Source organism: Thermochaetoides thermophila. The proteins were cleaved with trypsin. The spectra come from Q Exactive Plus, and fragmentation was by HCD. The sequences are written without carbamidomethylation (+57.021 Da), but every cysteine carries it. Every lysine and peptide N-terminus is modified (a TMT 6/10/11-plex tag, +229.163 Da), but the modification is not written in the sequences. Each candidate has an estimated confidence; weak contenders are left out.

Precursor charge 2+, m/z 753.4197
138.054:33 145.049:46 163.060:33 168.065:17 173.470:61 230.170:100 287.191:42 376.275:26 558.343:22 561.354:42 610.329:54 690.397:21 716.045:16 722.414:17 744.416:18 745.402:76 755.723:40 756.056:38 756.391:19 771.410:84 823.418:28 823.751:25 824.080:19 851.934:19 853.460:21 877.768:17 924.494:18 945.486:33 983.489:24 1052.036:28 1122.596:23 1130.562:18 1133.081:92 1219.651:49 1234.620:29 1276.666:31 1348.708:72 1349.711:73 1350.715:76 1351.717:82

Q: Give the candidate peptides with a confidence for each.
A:
1) GPPTAYEGQK, 0.99

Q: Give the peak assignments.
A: {"230.17": "whole tag", "287.19": "b1", "376.28": "y1", "561.35": "y3", "610.33": "y9^2+", "690.40": "y4", "744.42": "precursor-18^2+", "853.46": "y5", "924.49": "y6", "945.49": "b7", "1122.60": "y8", "1130.56": "b9", "1219.65": "y9"}

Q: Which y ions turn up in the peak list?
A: y1, y3, y4, y5, y6, y8 and y9.

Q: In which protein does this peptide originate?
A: E3 ubiquitin-protein ligase PEP5 (CTHT_0015500, G0S204, Chaetomium thermophilum), residues 258 to 267.